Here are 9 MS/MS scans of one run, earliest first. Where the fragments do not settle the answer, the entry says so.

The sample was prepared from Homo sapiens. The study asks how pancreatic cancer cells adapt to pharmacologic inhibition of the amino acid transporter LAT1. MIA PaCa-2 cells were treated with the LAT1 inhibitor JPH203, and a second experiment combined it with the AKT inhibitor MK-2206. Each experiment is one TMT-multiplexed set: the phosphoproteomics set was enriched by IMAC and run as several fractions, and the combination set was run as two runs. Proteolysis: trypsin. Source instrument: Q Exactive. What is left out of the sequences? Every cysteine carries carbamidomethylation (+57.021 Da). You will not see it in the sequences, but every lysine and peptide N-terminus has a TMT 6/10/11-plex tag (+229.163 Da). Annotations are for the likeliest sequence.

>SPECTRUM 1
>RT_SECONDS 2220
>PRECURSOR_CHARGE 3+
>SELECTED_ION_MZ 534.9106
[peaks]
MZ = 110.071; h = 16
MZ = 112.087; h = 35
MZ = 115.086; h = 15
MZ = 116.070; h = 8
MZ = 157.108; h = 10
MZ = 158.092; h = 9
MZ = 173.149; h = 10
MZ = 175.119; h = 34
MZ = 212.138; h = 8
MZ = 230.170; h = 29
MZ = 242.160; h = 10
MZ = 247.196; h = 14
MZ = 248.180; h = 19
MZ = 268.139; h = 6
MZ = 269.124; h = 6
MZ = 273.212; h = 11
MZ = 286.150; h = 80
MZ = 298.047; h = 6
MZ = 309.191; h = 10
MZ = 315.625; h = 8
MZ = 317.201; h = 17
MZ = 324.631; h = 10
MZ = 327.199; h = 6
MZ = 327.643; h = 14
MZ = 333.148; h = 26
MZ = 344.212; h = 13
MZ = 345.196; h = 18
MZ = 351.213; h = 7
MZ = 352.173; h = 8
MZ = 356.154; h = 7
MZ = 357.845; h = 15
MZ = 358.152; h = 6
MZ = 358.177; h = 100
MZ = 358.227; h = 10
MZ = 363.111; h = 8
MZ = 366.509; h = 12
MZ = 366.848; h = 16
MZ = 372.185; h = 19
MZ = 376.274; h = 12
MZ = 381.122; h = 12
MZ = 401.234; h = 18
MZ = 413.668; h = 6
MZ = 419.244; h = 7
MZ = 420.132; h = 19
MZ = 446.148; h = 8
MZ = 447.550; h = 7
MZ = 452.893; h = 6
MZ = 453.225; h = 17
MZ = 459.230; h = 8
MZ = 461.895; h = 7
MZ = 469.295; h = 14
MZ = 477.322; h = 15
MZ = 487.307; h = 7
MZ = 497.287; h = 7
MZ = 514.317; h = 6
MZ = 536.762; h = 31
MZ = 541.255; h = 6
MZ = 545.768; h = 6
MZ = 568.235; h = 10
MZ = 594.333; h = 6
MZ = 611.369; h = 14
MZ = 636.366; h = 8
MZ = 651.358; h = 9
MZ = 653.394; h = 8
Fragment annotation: none
Top candidate: unidentified

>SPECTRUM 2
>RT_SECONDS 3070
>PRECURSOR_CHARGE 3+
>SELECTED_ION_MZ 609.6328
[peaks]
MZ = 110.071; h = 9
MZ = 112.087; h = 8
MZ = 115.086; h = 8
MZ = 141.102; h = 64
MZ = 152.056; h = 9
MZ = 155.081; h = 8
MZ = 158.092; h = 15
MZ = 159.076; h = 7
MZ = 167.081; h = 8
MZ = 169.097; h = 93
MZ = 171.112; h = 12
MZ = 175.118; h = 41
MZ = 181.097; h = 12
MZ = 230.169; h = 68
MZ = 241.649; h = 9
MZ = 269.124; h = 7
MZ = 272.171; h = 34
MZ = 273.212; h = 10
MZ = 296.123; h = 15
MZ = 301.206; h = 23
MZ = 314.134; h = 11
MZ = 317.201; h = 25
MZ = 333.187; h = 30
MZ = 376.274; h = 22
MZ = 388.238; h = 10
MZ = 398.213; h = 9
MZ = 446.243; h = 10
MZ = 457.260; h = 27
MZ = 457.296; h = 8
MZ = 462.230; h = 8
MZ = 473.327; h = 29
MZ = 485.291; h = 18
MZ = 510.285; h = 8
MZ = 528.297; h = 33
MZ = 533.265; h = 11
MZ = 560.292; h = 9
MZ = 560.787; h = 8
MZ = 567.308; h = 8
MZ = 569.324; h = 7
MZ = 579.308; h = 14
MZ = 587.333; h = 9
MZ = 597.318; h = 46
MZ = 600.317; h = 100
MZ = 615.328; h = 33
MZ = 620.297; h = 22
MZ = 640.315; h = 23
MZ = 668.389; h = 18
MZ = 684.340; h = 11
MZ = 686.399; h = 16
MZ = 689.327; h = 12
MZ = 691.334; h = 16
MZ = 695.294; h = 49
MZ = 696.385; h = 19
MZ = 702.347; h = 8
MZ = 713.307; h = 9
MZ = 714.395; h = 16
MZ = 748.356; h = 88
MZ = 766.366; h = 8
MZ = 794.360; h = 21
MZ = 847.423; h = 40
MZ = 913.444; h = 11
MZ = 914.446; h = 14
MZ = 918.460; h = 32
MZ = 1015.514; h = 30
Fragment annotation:
mz,ion
748.356,y8
230.169,cleaved tag
695.294,b5-H2O
175.118,y1
847.423,y9
615.328,b5-H3PO4
528.297,b4-H3PO4
918.460,y10
1015.514,y11
333.187,y3
457.260,b3-H3PO4
301.206,b1
620.297,y6
794.360,b6-H2O
691.334,y7
714.395,b6-H3PO4
158.092,y1-NH3
533.265,y5
273.212,a1
388.238,b2
713.307,b5
112.087,imm(R-NH3)
462.230,y4
Top candidate: ASS(+79.97)ASVPAVGASAEGTR
Estimated probability: 0.95
Runners-up: n/a
Chemical formula: C69[13C]4H125N21[15N]O30P

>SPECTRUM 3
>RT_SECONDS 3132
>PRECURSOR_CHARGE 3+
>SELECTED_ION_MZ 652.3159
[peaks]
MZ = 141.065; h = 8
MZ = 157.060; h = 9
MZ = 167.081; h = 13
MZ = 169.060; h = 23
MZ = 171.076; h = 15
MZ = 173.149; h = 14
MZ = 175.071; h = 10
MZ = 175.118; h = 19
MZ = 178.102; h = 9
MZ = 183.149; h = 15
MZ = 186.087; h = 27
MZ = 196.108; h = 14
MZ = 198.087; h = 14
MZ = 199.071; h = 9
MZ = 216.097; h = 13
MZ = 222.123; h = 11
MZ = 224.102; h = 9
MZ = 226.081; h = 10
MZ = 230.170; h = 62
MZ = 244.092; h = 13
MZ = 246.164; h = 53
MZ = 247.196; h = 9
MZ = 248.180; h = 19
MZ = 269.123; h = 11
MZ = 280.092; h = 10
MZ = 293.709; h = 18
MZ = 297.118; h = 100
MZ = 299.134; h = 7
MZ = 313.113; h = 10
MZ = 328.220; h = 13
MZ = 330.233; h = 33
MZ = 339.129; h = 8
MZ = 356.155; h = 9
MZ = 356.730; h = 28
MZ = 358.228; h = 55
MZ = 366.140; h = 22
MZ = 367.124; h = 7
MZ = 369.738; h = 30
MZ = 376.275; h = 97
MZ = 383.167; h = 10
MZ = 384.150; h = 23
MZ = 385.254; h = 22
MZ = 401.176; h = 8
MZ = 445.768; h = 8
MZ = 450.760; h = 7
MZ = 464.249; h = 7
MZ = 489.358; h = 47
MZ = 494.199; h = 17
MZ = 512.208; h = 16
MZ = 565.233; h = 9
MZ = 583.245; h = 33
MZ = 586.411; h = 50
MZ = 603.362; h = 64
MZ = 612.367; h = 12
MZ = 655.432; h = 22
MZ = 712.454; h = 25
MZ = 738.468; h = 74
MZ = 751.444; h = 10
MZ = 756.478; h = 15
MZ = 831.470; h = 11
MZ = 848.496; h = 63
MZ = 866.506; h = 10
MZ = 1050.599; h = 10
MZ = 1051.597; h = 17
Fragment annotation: none
Top candidate: unknown

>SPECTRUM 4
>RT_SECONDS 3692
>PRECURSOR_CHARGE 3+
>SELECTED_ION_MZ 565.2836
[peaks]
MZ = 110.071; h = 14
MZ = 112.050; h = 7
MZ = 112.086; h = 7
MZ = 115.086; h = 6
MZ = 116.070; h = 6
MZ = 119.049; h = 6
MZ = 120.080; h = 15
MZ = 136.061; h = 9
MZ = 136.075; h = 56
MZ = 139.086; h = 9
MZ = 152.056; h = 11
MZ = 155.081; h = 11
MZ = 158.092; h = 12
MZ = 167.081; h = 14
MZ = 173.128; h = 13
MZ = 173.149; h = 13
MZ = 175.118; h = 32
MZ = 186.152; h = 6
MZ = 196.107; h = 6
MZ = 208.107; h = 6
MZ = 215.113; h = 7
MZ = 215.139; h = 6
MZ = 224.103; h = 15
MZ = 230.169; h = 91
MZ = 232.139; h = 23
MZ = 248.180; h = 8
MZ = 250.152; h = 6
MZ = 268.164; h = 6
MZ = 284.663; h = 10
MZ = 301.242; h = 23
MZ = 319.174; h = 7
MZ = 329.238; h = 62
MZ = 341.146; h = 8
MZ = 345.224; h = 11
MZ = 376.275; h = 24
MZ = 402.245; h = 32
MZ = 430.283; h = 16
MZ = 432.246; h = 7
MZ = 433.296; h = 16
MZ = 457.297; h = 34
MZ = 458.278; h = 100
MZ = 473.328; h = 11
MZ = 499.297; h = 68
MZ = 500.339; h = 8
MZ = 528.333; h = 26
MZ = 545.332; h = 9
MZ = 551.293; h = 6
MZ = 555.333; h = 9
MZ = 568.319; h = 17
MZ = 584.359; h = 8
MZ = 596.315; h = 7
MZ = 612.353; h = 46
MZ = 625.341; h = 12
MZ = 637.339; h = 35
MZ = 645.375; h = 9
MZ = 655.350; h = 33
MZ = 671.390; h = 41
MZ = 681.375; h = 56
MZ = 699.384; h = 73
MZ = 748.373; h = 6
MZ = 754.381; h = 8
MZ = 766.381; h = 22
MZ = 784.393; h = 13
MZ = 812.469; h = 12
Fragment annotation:
mz,ion
458.278,b2
230.169,cleaved tag
699.384,b5
499.297,y5
329.238,b1
681.375,b5-H2O
612.353,b4
671.390,a5
655.350,y7-H3PO4
175.118,y1
402.245,y4
232.139,y2
301.242,a1
568.319,y6-H3PO4
430.283,a2
784.393,y8-H3PO4
158.092,y1-NH3
812.469,b6
155.081,internal PG
345.224,y3
284.663,y6-H3PO4(2+)
555.333,b3
584.359,a4
112.086,imm(R-NH3)
215.113,y2-NH3
268.164,internal PGL
250.152,y5(2+)
Top candidate: VEPGSLESS(+79.97)PGLGR
Estimated probability: 0.98
Runners-up: n/a
Chemical formula: C66[13C]4H118N18[15N]O27P

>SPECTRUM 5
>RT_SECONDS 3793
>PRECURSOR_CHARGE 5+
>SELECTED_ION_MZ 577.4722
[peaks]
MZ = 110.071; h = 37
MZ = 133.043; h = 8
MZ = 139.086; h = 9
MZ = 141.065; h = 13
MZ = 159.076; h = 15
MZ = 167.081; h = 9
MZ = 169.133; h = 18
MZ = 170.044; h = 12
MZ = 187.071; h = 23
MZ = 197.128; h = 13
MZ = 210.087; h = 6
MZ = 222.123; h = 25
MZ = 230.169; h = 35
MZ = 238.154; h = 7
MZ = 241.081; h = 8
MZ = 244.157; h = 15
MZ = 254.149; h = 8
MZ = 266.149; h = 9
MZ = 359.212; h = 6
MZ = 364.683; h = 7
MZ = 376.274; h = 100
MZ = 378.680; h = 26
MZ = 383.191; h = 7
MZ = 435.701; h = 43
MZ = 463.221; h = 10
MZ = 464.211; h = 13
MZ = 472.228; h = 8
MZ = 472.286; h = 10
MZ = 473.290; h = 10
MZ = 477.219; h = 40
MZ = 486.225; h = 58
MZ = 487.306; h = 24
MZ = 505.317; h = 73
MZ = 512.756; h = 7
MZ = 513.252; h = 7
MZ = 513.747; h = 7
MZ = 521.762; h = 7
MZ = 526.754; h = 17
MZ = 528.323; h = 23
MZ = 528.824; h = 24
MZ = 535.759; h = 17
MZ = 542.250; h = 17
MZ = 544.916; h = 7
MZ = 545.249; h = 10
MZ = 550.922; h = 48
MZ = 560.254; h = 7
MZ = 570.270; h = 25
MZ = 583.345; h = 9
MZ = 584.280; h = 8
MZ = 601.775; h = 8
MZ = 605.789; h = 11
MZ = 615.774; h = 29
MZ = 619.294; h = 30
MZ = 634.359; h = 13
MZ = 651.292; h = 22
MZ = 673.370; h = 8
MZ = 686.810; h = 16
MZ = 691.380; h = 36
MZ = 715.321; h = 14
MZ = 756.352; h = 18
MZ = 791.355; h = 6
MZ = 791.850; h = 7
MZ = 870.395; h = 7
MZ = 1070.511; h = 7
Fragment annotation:
mz,ion
376.274,y1
505.317,y2
486.225,b6(2+)
435.701,b5(2+)
477.219,b6-H2O(2+)
110.071,imm(H)
691.380,y4
230.169,cleaved tag
619.294,b3
615.774,b8(2+)
378.680,b4(2+)
487.306,y2-H2O
187.071,internal GE
651.292,b9(2+)
169.133,internal PV-CO
756.352,b4
535.759,b7(2+)
526.754,b7-H2O(2+)
686.810,b10(2+)
244.157,y2-H2O(2+)
159.076,internal GT
715.321,b11(2+)
197.128,internal PV
141.065,internal GT-H2O
634.359,y3
133.043,imm(C(cam))
673.370,y4-H2O
254.149,internal PVG
383.191,internal PVGE
1070.511,b7
870.395,b5
359.212,b1
Top candidate: EMEHNTVCAAGTS(+79.97)PVGEIGEEK
Estimated probability: 0.85
Runners-up: EMEHNTVCAAGT(+79.97)SPVGEIGEEK - 0.15
The doubt is over which residue is modified.
Chemical formula: C111[13C]8H194N29[15N]2O45PS2

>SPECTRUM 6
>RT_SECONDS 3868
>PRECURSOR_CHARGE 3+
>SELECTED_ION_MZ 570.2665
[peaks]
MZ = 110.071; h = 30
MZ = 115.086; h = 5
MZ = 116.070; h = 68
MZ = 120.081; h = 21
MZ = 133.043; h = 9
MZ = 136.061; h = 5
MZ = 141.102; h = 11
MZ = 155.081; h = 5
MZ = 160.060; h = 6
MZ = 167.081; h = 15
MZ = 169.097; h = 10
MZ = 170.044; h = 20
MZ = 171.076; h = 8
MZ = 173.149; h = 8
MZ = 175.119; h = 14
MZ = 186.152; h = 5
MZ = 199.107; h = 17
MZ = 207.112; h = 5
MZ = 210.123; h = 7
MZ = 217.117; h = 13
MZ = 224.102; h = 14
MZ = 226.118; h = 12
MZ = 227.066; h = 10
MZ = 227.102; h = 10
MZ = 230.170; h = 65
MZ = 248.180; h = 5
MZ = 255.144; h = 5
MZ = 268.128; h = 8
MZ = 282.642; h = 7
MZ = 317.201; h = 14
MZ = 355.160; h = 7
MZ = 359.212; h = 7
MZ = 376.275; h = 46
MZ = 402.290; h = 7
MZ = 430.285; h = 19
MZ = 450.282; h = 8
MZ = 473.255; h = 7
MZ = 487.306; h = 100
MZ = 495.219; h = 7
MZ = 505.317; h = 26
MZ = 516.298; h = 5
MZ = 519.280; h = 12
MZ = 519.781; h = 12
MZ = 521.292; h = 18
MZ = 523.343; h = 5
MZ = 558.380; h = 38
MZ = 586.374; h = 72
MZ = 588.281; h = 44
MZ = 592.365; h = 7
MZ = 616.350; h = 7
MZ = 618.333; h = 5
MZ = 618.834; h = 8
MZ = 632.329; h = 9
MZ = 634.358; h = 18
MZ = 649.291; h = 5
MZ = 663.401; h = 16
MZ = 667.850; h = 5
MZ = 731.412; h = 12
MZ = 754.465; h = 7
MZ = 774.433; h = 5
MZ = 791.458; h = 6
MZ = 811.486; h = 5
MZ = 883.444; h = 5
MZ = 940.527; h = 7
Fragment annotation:
mz,ion
487.306,b3
586.374,b4
116.070,y1
230.170,cleaved tag
558.380,a4
430.285,b2
199.107,y2-H2O
317.201,b1
217.117,y2
226.118,internal PAG
133.043,imm(C(cam))
940.527,b8
355.160,internal PAGE
402.290,a2
754.465,b6
811.486,b7
Top candidate: SLGVPAGEAS(+79.97)PGCTP
Estimated probability: 0.90
Runners-up: SLGVPAGEASPGCT(+79.97)P - 0.10
The doubt is over which residue is modified.
Chemical formula: C66[13C]4H115N17[15N]O27PS

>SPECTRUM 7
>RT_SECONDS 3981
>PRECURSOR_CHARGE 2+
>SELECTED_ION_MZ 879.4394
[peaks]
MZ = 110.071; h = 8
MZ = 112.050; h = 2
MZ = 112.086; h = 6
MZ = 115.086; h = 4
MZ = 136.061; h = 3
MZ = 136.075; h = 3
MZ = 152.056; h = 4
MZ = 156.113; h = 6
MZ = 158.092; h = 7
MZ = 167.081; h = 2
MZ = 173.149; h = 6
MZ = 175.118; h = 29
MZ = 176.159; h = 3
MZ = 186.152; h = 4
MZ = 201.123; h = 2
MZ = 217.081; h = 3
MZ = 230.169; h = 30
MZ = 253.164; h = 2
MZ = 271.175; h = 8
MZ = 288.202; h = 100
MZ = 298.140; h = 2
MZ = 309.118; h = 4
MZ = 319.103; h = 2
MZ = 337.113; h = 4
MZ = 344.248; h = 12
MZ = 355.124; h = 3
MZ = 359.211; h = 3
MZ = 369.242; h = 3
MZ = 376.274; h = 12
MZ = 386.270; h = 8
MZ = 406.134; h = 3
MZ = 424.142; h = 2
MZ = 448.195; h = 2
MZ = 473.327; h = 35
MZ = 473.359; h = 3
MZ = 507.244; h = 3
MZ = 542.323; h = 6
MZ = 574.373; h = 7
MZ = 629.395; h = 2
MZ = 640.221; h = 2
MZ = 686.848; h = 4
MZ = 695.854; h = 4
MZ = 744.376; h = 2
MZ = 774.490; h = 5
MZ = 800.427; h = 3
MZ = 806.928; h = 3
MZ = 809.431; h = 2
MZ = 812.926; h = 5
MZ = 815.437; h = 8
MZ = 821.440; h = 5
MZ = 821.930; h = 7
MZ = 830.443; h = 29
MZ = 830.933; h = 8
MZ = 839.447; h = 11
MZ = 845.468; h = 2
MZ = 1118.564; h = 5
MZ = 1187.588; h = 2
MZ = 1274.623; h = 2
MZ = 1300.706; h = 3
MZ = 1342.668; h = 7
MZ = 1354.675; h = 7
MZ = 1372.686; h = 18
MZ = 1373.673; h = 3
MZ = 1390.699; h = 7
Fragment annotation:
mz,ion
288.202,y2
230.169,cleaved tag
830.443,parent-H3PO4(2+)
175.118,y1
1372.686,b11-H3PO4
386.270,b1
271.175,y2-NH3
158.092,y1-NH3
542.323,b3-H3PO4
112.086,imm(R-NH3)
1118.564,y10
686.848,b11-H3PO4(2+)
217.081,internal SE
201.123,internal SI
1187.588,y11-H3PO4
1274.623,y12-H3PO4
629.395,y5
448.195,b6-H2O(2+)
845.468,y7
Top candidate: RSS(+79.97)GSEESILDLR
Estimated probability: 0.85
Runners-up: RS(+79.97)SGSEESILDLR - 0.15
The doubt is over which residue is modified.
Chemical formula: C66[13C]4H122N20[15N]O29P

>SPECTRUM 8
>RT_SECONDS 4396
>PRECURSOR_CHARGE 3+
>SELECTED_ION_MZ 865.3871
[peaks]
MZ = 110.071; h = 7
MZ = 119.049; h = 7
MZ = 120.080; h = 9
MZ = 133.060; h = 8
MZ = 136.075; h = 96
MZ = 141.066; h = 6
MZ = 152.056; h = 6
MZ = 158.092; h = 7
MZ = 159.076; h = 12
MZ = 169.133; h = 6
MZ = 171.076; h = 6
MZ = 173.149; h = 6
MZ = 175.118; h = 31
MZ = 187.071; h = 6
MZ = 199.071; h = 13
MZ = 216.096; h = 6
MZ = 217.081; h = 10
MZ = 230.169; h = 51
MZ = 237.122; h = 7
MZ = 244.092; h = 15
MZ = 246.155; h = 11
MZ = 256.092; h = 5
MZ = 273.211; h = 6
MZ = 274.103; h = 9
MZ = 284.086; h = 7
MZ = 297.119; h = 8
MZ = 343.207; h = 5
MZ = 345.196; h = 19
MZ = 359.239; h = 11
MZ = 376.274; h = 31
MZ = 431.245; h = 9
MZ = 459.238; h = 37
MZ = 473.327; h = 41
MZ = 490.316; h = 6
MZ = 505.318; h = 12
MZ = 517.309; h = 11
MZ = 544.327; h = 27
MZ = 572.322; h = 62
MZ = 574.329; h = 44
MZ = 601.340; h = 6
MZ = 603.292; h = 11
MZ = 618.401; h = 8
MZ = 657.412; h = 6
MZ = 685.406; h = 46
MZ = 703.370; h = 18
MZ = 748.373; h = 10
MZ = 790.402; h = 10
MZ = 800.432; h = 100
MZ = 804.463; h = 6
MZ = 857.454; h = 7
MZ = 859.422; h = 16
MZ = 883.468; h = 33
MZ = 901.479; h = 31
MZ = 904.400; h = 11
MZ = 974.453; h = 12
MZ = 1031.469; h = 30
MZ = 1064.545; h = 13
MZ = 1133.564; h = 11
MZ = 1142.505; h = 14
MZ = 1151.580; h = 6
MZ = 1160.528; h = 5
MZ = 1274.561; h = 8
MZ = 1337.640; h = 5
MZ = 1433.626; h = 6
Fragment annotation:
mz,ion
800.432,b5
136.075,imm(Y)
572.322,b3
230.169,cleaved tag
685.406,b4
574.329,y6
459.238,b2
883.468,b6-H2O
175.118,y1
901.479,b6
1031.469,y11-H3PO4
544.327,a3
345.196,b1
703.370,y7
859.422,y9-H3PO4
244.092,internal DQ
199.071,internal DT-H2O
1064.545,b7
159.076,internal SA
974.453,y10-H3PO4
359.239,y3
517.309,y5
1133.564,b8-H2O
246.155,y2
217.081,internal DT
790.402,y8
274.103,internal SAD
431.245,a2
1274.561,y13-H3PO4
158.092,y1-NH3
216.096,internal GGT
657.412,a4
187.071,internal AD
141.066,internal SA-H2O
1151.580,b8
256.092,internal SAD-H2O
1337.640,b10
Top candidate: DNLLDTYSADQGDS(+79.97)SEGGTLAR
Estimated probability: 0.90
Runners-up: DNLLDTYSADQGDSS(+79.97)EGGTLAR - 0.05
The doubt is over which residue is modified.
Chemical formula: C100[13C]4H166N28[15N]O46P

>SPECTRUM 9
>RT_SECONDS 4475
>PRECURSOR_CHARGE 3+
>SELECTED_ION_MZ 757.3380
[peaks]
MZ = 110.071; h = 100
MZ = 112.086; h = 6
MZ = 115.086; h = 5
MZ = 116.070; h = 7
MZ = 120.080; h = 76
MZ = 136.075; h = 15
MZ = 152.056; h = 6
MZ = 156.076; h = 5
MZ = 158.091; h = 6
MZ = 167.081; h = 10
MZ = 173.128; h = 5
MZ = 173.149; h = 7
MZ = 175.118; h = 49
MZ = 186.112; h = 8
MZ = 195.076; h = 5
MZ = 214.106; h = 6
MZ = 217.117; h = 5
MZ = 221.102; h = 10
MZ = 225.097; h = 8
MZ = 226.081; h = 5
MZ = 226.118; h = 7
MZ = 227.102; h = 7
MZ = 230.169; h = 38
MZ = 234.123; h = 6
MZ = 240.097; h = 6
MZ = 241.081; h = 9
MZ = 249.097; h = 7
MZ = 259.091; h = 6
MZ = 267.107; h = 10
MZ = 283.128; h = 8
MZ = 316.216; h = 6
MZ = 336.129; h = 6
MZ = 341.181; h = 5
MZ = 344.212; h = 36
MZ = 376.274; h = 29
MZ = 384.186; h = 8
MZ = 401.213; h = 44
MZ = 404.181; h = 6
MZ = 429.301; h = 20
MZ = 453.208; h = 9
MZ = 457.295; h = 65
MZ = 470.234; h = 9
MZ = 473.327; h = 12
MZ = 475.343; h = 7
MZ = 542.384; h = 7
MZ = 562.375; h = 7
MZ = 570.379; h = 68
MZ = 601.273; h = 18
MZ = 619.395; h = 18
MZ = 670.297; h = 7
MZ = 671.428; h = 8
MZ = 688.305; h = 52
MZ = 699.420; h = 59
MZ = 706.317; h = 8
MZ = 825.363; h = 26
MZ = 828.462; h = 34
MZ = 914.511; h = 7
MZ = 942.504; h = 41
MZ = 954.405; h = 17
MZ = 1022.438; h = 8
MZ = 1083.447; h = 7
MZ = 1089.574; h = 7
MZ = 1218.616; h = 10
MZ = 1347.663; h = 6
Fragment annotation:
mz,ion
110.071,imm(H)
120.080,imm(F)
570.379,b3
457.295,b2
699.420,b4
688.305,y6-H3PO4
175.118,y1
401.213,y3
942.504,b6
230.169,cleaved tag
344.212,b1
828.462,b5
825.363,y7-H3PO4
429.301,a2
601.273,y5-H3PO4
954.405,y8-H3PO4
267.107,internal EH
1218.616,b8
470.234,y4-H3PO4
241.081,internal EE-H2O
225.097,internal HS
671.428,a4
384.186,y3-NH3
1083.447,y9-H3PO4
1089.574,b7
227.102,internal PE
542.384,a3
914.511,a6
249.097,internal EH-H2O
1347.663,b9
259.091,internal EE
316.216,a1
158.091,y1-NH3
112.086,imm(R-NH3)
Top candidate: NLLEENFEEHSMS(+79.97)PER
Estimated probability: 0.99
Runners-up: n/a
Chemical formula: C90[13C]4H146N24[15N]O36PS